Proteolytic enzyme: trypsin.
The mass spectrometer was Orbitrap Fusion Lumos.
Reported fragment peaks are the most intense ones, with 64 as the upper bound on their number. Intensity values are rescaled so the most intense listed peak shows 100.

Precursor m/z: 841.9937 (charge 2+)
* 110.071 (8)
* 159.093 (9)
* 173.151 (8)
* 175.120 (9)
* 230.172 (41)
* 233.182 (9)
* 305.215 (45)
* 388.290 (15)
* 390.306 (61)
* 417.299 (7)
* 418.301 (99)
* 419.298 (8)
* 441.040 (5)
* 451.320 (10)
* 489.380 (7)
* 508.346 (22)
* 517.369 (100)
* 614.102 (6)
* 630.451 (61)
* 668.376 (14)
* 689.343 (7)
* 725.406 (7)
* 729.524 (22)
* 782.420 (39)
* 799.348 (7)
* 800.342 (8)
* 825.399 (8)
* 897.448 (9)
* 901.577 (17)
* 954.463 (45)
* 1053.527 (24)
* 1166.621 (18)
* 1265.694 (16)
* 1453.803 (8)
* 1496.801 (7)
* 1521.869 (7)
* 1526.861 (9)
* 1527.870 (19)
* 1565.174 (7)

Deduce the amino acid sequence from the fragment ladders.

The precursor at m/z 841.9937 with charge 2+ has a neutral mass of 1681.973 Da.

Beginning at water plus a proton (19.018), read the y ions from the C-terminus:
y1 451.320: +432.302 = K(+304.21)
y2 508.346: +57.026 = G
y3 668.376: +160.030 = C(+57.02)
y4 725.406: +57.030 = G
y5 782.420: +57.014 = G
y6 897.448: +115.028 = D
y7 954.463: +57.015 = G
y8 1053.527: +99.064 = V
y9 1166.621: +113.094 = L/I
y10 1265.694: +99.073 = V
Step from the final y ion to the whole peptide (MH+): 417.29 = L/I with the terminal +304.21

b ladder, read from the N-terminal end, beginning with a proton (1.007):
b1 418.301: +417.294 = L/I with the terminal +304.21
b2 517.369: +99.068 = V
b3 630.451: +113.082 = L/I
b4 729.524: +99.073 = V
b6 901.577: +172.053 = tentatively D + G, order unknown

Peptide matched to the spectrum: [TMTpro]-IVIVGDGGC[Carbamidomethyl]GK[TMTpro], computed mass 1681.968 Da. These steps cannot tell L from I.

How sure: 0.99
Peak annotations: 305.215 is tag ion, 390.306 is a1, 418.301 is b1, 451.320 is y1, 489.380 is a2, 508.346 is y2, 517.369 is b2, 630.451 is b3, 668.376 is y3, 725.406 is y4, 729.524 is b4, 782.420 is y5, 897.448 is y6, 901.577 is b6, 954.463 is y7, 1053.527 is y8, 1166.621 is y9, 1265.694 is y10